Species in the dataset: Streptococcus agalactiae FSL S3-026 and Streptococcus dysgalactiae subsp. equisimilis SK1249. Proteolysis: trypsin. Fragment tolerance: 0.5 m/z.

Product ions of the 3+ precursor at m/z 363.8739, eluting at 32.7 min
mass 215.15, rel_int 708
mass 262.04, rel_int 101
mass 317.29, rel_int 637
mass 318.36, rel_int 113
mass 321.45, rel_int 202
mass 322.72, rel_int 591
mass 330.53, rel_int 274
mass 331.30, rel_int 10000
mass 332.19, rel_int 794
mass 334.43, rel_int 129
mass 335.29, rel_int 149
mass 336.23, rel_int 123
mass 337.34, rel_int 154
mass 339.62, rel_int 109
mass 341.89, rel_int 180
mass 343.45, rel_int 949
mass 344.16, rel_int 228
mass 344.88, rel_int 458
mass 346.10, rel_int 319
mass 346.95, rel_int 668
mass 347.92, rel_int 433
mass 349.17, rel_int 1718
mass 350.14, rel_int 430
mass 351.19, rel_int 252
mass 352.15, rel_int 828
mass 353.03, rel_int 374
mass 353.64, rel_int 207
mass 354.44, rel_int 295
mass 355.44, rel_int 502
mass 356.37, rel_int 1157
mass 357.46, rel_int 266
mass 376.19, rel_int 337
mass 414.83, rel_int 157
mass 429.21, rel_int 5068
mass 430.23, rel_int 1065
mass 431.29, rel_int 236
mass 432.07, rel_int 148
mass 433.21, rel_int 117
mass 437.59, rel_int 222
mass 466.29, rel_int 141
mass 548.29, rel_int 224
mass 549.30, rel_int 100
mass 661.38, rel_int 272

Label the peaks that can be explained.
429.21 is y4, 548.29 is b5, 661.38 is b6, 331.30 is b6(2+), 430.23 is y4 13C, 549.30 is b5 13C

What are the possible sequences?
{"SKFNAIPANK": "98%"}

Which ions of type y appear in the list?
y4.

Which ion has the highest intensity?
m/z 331.30 is identified as b6(2+), representing the first 6 residues (SKFNAI), charge 2+.

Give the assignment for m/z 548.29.
m/z 548.29 is assigned as b5, that is, the first 5 residues (SKFNA), charge 1+.